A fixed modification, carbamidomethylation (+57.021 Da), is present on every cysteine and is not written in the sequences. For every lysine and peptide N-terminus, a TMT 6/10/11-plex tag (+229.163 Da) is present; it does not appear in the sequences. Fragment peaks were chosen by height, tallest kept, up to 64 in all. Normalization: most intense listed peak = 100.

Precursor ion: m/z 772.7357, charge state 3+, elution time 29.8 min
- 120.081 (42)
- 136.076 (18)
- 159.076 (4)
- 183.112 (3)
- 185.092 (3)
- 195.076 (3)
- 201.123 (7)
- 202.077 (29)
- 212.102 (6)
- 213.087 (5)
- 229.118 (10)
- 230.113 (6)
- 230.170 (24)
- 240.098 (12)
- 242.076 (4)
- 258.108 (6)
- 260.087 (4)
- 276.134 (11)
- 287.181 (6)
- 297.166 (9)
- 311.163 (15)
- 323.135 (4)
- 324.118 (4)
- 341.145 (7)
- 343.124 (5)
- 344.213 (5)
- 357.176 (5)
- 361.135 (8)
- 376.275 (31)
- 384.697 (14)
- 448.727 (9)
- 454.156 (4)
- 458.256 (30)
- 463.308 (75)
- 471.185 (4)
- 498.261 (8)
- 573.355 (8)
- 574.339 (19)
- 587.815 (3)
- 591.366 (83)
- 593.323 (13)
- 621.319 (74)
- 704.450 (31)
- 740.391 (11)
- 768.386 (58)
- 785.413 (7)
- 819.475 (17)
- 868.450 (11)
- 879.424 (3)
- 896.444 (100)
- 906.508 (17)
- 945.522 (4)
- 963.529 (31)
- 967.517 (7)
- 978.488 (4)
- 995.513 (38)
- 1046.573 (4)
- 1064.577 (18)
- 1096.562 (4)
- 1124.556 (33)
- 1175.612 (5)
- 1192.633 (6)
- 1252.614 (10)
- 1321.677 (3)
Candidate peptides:
#1 NNYFQVEQTGSDIQSK | high
Modifications: only the fixed ones
Formula: C95[13C]8H160N24[15N]2O34
Calculated mass: 2315.1799 Da
Precursor mass error: +2.3 ppm
Intensity explained: 87%
Bond coverage: 15 of 15
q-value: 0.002
Residues the ladder does not order: none
Peaks accounted for: 120.081 -> immonium F, 136.076 -> immonium Y, 159.076 -> internal TG, 201.123 -> internal VE-CO, 212.102 -> internal QT-H2O, 229.118 -> internal VE, 230.113 -> internal QT, 230.170 -> cleaved tag, 240.098 -> internal EQ-H2O, 242.076 -> internal GSD-H2O, 258.108 -> internal EQ, 260.087 -> internal GSD, 276.134 -> internal FQ, 287.181 -> y3-H2O²⁺, 344.213 -> b1, 357.176 -> internal QVE, 361.135 -> internal TGSD, 376.275 -> y1, 458.256 -> b2, 463.308 -> y2, 573.355 -> y3-H2O, 574.339 -> y3-NH3, 587.815 -> y9-H2O²⁺, 591.366 -> y3, 593.323 -> a3, 621.319 -> b3, 704.450 -> y4, 740.391 -> a4, 768.386 -> b4, 819.475 -> y5, 868.450 -> a5, 879.424 -> b5-NH3, 896.444 -> b5, 906.508 -> y6, 945.522 -> y7-H2O, 963.529 -> y7, 967.517 -> a6, 978.488 -> b6-NH3, 995.513 -> b6, 1046.573 -> y8-H2O, 1064.577 -> y8, 1096.562 -> a7, 1124.556 -> b7, 1175.612 -> y9-NH3, 1192.633 -> y9, 1252.614 -> b8, 1321.677 -> y10

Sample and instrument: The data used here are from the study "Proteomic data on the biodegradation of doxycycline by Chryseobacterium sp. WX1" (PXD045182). Biological source: Chryseobacterium sp. P567. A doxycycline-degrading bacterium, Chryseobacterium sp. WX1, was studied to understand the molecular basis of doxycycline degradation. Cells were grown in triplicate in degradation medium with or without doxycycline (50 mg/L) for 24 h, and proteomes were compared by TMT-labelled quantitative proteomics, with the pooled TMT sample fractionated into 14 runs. The protein sample was treated with trypsin for digestion. These are HCD spectra acquired on Orbitrap Exploris 480.